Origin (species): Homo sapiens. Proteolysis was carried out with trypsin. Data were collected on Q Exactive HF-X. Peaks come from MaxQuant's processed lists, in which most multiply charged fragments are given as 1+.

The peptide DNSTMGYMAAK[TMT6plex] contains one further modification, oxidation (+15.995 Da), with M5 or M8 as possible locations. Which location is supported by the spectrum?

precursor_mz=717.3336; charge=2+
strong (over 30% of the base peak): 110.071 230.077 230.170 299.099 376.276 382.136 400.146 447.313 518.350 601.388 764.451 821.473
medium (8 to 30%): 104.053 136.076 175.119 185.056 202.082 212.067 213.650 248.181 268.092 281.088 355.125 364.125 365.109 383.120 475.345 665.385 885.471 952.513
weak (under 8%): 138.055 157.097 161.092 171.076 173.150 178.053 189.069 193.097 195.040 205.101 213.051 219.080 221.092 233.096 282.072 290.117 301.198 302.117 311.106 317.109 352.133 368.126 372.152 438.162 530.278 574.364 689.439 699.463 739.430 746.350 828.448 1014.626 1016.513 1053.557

Modified at M8: DNSTMGYM[Oxidation]AAK[TMT6plex]. Checked against y4 at 665.385, y5 at 828.448 and y6 at 885.471: M8 fits, no fit for M5.

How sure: 0.99
Interpreted peaks:
376.276,y1
447.313,y2
518.350,y3
665.385,y4
828.448,y5
885.471,y6
1016.513,y7
230.077,b2
317.109,b3
601.388,y4-CH4SO
764.451,y5-CH4SO
821.473,y6-CH4SO
952.513,y7-CH4SO
1053.557,y8-CH4SO
212.067,b2-H2O
213.051,b2-NH3
299.099,b3-H2O
400.146,b4-H2O
202.082,a2
189.069,internal MG
193.097,internal GY-CO
205.101,internal TM-CO
219.080,internal M[Oxidation]A
221.092,internal GY
233.096,internal TM
290.117,internal TMG
311.106,internal YM[Oxidation]
352.133,internal MGY
368.126,internal GYM[Oxidation]
104.053,M immonium
136.076,Y immonium
230.170,intact tag